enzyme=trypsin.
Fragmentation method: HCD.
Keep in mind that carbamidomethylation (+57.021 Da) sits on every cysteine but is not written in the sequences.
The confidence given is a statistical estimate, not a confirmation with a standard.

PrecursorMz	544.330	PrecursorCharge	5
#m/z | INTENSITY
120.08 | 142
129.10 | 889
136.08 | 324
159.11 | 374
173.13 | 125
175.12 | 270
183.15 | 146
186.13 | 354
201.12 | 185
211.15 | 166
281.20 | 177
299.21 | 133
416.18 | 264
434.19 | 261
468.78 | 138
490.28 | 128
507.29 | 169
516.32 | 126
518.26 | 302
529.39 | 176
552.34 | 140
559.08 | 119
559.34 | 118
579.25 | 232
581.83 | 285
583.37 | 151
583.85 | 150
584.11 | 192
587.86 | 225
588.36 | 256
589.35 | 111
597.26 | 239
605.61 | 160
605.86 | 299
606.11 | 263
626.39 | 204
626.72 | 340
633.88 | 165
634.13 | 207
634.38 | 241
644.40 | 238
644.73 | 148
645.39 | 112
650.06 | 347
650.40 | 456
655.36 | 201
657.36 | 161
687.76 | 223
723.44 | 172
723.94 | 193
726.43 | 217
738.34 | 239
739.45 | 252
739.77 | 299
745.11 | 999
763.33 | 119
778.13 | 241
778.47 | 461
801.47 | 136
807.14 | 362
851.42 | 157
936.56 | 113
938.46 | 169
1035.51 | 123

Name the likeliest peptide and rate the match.
GKLSVGDLAELLYRVRRFDLLKR
Confidence: 99%
Alternatives: -

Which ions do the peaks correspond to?
745.11 y18^3+ | 778.47 y19^3+ iso1 | 650.40 y15^3+ iso1 | 807.14 y20^3+ | 186.13 b2 | 650.06 y15^3+ | 626.72 y14^3+ iso1 | 136.08 immonium Y | 175.12 y1 | 778.13 y19^3+ | 687.76 y16^3+ | 626.39 y14^3+ | 281.20 b3-H2O | 529.39 y4 | 657.36 b7 | 583.37 y13^3+ | 120.08 immonium F | 299.21 b3

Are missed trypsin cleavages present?
n = 5; after K2, R14, R16, R17 and K22.